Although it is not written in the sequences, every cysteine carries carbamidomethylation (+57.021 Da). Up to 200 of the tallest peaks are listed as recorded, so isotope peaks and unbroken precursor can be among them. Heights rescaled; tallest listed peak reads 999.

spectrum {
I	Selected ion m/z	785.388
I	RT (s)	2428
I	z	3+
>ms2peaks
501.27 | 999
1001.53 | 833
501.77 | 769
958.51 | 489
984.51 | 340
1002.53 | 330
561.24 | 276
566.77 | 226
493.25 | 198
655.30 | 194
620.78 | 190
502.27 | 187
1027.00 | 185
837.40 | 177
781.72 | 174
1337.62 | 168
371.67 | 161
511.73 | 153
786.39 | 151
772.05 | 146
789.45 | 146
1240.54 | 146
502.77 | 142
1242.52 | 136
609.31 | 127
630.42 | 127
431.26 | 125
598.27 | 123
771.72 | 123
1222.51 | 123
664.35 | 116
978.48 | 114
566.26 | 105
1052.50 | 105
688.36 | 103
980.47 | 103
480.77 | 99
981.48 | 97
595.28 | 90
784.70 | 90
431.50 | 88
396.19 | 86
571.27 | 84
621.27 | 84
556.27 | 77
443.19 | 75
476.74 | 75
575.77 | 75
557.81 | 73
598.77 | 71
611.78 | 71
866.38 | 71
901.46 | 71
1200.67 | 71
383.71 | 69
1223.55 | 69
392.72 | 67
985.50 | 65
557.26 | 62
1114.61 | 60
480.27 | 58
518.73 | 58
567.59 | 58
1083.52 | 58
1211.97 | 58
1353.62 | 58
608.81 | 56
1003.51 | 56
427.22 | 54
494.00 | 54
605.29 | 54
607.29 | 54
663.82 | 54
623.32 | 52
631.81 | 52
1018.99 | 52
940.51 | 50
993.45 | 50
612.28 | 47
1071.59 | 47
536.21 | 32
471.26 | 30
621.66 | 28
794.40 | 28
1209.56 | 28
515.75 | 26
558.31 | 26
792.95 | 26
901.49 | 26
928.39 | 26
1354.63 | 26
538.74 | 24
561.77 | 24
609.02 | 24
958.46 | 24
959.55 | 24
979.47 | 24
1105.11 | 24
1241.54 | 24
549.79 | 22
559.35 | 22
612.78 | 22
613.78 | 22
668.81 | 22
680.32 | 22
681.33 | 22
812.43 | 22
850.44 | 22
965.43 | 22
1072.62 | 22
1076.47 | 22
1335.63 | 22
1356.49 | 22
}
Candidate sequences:
  FFTFHADICTLPDTEKQIK[+43.0058] (confidence 0.30)
  FFTFHADICTLPDTEK[+43.0058]QIK (confidence 0.10)
The doubt is over which residue is modified.
Measured neutral mass: 2353.142 Da
Peak assignments for the leading candidate: 396.19: b3, 427.22: internal-TLPD, 431.26: y3, 501.27: y8++, 501.77: y8++ isotope, 557.81: y9++, 558.31: y9++ isotope, 559.35: y4, 561.24: b9-H2O++, 611.78: b10-H2O++, 612.28: b10-H2O++ isotope, 612.78: b10-H2O++ 2nd isotope, 620.78: b10++, 680.32: b5, 688.36: y11++, 789.45: y6, 866.38: b7, 979.47: b8, 984.51: y8-NH3, 985.50: y8-NH3 isotope, 1001.53: y8, 1002.53: y8 isotope, 1114.61: y9, 1240.54: b10, 1241.54: b10 isotope, 1335.63: b11-H2O, 1353.62: b11, 1354.63: b11 isotope

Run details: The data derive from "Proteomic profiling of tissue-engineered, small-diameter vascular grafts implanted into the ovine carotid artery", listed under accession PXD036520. The specimen is from Ovis aries. Digestion protease: trypsin. Measurements were performed with timsTOF Pro as the instrument.